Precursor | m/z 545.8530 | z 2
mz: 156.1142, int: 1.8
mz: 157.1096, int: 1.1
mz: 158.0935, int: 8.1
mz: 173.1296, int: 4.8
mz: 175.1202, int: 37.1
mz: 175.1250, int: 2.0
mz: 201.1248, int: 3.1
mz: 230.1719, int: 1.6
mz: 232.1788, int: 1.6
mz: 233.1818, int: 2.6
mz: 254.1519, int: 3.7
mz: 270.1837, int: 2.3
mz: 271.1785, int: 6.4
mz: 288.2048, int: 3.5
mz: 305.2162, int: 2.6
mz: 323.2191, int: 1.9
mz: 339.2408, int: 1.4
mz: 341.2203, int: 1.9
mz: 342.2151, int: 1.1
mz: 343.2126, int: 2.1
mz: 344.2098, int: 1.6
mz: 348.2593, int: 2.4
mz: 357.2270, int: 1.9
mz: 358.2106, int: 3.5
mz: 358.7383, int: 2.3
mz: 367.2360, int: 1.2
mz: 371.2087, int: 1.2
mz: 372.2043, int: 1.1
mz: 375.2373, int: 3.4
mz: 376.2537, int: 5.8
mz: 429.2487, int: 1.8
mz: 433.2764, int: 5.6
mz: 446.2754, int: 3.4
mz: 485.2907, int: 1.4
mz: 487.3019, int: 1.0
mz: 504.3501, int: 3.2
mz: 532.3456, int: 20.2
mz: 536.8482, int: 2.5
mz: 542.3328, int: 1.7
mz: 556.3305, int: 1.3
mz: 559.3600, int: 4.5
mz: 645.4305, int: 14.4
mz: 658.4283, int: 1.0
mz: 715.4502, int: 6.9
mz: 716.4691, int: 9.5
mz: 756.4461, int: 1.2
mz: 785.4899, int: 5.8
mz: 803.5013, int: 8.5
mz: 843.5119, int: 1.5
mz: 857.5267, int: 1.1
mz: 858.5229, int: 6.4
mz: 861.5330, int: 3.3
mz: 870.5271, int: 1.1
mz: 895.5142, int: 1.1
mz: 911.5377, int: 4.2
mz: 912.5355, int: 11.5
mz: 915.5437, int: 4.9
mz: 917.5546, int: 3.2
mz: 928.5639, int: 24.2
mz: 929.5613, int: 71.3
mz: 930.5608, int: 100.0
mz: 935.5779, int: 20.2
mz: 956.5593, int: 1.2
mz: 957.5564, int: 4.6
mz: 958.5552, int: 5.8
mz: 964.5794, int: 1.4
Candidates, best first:
1. (tmtpro)-AGVLASLR (high, 99%)
Modifications: a TMTpro tag on the N-terminus
Molecular formula: C42[13C]7H88N12[15N]2O13
Cleavages seen: 7 of 7
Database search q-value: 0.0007
Source protein: Spectrin beta chain (Sptbn4, Q8VIE5)
Residues: 1574-1581
Species: Mus musculus
Observed mass: 1089.691 Da
Explained peaks: 157.1096 is y1-H2O | 158.0935 is y1-NH3 | 175.1202 is y1 | 270.1837 is int. GVL | 271.1785 is y2-NH3 | 288.2048 is y2 | 305.2162 is tag ion | 341.2203 is int. GVLA | 348.2593 is a1 | 357.2270 is y3-H2O | 358.2106 is y3-NH3 | 375.2373 is y3 | 376.2537 is b1 | 429.2487 is y4-NH3 | 433.2764 is b2 | 446.2754 is y4 | 504.3501 is a3 | 532.3456 is b3 | 536.8482 is p-H2O^2 | 542.3328 is y5-NH3 | 559.3600 is y5 | 645.4305 is b4 | 658.4283 is y6 | 715.4502 is y7 | 716.4691 is b5 | 785.4899 is b6-H2O | 803.5013 is b6

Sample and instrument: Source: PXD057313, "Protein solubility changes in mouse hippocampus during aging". Sample from Mus musculus. Sample details: run type: fraction series; material: hippocampus; fraction: 8. For digestion, trypsin was used. The spectra come from Orbitrap Exploris 480, and fragmentation was by HCD.